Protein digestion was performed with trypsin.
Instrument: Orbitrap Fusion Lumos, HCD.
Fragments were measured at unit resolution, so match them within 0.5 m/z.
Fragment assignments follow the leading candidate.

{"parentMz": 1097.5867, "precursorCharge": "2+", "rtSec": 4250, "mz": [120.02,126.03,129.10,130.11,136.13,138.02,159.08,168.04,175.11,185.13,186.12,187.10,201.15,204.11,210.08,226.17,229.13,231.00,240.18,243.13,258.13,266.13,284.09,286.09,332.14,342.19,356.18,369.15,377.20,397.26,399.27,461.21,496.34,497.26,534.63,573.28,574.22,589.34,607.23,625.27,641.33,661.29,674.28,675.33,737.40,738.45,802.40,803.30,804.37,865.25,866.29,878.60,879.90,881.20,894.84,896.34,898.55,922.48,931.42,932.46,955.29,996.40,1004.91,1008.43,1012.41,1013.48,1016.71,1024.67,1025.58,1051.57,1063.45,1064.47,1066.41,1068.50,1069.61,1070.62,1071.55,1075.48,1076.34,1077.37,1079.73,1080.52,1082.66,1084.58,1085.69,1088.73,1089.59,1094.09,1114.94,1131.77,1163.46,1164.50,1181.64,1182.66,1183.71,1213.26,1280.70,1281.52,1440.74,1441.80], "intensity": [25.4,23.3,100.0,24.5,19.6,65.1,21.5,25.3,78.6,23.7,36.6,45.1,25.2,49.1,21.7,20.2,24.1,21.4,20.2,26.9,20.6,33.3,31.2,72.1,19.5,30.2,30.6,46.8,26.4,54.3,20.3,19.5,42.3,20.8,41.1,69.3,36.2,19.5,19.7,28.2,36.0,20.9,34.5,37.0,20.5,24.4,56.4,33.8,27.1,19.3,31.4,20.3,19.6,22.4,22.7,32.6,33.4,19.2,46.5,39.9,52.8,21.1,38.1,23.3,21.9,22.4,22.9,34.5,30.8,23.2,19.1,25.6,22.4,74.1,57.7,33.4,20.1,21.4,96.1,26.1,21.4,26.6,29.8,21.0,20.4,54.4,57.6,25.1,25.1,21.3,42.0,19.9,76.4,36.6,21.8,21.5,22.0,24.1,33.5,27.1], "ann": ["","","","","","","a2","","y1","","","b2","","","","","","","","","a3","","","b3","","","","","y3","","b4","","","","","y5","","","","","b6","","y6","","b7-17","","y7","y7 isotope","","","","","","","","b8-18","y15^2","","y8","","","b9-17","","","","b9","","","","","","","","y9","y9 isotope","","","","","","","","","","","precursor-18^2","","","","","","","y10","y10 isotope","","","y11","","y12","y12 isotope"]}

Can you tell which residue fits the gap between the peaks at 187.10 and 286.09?
Gap 98.99: valine (V), residue mass 99.07.

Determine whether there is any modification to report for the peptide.
Yes, the peptide carries carbamidomethylation on C8.

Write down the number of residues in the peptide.
Number of residues: 19.

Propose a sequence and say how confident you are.
SVVLNQLC[Carbamidomethyl]VLHEKTPVSDR
Certainty: 0.99

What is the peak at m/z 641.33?
The ion at m/z 641.33 is b6, corresponding to the first 6 residues (SVVLNQ), charge 1+.

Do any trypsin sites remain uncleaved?
The peptide has 1, after K13.